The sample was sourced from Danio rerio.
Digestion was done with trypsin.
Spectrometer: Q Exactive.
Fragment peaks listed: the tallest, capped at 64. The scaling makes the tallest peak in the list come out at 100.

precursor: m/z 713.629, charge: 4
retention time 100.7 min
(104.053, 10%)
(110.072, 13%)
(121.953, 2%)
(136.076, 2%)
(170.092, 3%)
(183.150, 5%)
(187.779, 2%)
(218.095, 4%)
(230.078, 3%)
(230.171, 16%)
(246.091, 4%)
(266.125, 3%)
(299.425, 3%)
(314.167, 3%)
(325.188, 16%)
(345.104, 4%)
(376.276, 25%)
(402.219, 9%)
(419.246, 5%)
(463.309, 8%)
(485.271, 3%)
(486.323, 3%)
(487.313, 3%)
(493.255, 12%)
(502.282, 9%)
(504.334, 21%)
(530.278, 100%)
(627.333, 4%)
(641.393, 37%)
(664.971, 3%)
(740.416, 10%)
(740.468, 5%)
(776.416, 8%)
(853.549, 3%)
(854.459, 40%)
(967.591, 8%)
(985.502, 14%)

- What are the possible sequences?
  [TMT6plex]-DGQPLNMILDDGGDLTNLVHQK[TMT6plex]
Certainty: 0.99

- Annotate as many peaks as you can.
  - 104.053: imm M
- 110.072: imm H
- 218.095: internal NM-CO
- 230.078: internal DGG
- 230.171: whole tag
- 246.091: internal NM
- 266.125: internal HQ
- 325.188: internal PLN
- 345.104: internal DDGG
- 376.276: y1
- 402.219: b2
- 486.323: y2-H2O
- 487.313: y2-NH3
- 502.282: a3
- 504.334: y2
- 530.278: b3
- 627.333: b4
- 641.393: y3
- 740.416: b5
- 740.468: y4
- 853.549: y5
- 854.459: b6
- 967.591: y6
- 985.502: b7

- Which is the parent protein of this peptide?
  adenosylhomocysteinase (ahcy, Q803T5), residues 122 to 143.

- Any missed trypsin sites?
  Zero.

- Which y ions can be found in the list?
  y1, y2, y3, y4, y5 and y6.